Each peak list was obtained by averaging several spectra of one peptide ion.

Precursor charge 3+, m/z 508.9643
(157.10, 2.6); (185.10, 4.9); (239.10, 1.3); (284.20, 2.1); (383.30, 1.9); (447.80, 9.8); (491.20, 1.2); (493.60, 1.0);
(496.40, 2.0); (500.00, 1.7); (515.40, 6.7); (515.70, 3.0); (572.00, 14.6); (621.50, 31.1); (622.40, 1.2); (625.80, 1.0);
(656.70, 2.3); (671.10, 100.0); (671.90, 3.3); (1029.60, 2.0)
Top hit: AIVVIPEFHLATSK
Probability correct: 0.90
Modifications: none; Bonds covered: 4 of 13; Residues whose order the peaks leave open: A1-I2, P6-K14
What each peak is:
mz,ion
157.10,a2+
185.10,b2+
284.20,b3+
383.30,b4+
447.80,y12+++
496.40,b5+
515.40,y9++
572.00,y10++
621.50,y11++
671.10,y12++
1029.60,y9+

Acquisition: This one is from Schizosaccharomyces pombe. Fragmentation: CID. MS2 resolution: low (0.5 m/z tolerance).